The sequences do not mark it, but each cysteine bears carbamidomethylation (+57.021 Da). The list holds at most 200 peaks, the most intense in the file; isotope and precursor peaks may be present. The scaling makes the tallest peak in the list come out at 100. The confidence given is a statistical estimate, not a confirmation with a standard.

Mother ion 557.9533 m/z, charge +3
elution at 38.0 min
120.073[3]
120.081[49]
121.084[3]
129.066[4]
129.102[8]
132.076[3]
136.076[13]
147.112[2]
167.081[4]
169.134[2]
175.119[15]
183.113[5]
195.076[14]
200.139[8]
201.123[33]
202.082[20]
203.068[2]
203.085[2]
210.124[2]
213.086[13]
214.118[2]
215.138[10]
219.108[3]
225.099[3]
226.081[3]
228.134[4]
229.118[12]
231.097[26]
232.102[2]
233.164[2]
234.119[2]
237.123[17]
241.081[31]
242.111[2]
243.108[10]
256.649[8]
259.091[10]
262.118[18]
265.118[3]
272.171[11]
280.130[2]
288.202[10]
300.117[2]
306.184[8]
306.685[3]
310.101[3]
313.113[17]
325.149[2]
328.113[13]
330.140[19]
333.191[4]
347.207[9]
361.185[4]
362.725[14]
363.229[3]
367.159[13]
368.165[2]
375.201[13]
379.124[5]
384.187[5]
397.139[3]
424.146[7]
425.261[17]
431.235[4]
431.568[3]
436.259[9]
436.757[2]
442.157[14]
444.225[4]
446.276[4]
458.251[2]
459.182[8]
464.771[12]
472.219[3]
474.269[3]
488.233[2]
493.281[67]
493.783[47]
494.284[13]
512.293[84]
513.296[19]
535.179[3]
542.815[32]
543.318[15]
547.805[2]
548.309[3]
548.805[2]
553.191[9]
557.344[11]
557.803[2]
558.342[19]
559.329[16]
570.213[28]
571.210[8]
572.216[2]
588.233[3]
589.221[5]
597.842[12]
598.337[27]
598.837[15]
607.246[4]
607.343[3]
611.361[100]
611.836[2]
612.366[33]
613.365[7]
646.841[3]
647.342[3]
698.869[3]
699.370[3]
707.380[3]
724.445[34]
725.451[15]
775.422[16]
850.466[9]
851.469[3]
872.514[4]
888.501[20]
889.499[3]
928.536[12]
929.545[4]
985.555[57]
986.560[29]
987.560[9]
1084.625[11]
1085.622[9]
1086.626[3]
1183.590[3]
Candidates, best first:
- EESNQVGGFIVSHLR (99%)
Modified residues: none | Calculated mass: 1670.8376 Da | Backbone bonds with an ion: 11 of 14 | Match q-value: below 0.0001 | From protein: Apolipophorin (NEZAVI_LOCUS2652, A0A9P0E3J0) | Measured neutral mass: 1670.838 Da | Stretches of unproven order: S3-Q5
Fragment matches: 175.119 = y1, 288.202 = y2, 425.261 = y3, 512.293 = y4, 256.649 = y4(2+), 611.361 = y5, 306.184 = y5(2+), 724.445 = y6, 362.725 = y6(2+), 436.259 = y7(2+), 928.536 = y8, 464.771 = y8(2+), 985.555 = y9, 493.281 = y9(2+), 1084.625 = y10, 542.815 = y10(2+), 707.380 = y13(2+), 259.091 = b2, 494.284 = y4-H2O, 597.842 = y11-H2O(2+), 598.337 = y11-NH3(2+), 698.869 = y13-NH3(2+), 241.081 = b2-H2O, 328.113 = b3-H2O, 442.157 = b4-H2O, 570.213 = b5-H2O, 231.097 = a2, 200.139 = int. QV-CO, 202.082 = int. SN, 214.118 = int. VGG, 225.099 = int. SH, 228.134 = int. QV, 243.108 = int. NQ, 262.118 = int. GGF, 330.140 = int. SNQ, 361.185 = int. VGGF, 375.201 = int. GGFI, 459.182 = int. ESNQ, 120.081 = imm F, 121.084 = imm F iso1, 203.085 = int. SN iso1, 232.102 = a2 iso1, 306.685 = y5(2+) iso1, 363.229 = y6(2+) iso1, 436.757 = y7(2+) iso1, 493.783 = y9(2+) iso1, 513.296 = y4 iso1, 543.318 = y10(2+) iso1, 598.837 = y11-NH3(2+) iso1, 612.366 = y5 iso1, 613.365 = y5 iso2, 699.370 = y13-NH3(2+) iso1, 725.451 = y6 iso1, 929.545 = y8 iso1, 986.560 = y9 iso1, 987.560 = y9 iso2, 1085.622 = y10 iso1, 1086.626 = y10 iso2

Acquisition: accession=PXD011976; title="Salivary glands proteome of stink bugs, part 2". Taxon: Nezara viridula. Sample conditions: material: salivary glands; sex and stage: mature female; extract: soluble protein extract, trypsin digest. Digest: trypsin. Data acquired on Q Exactive Plus.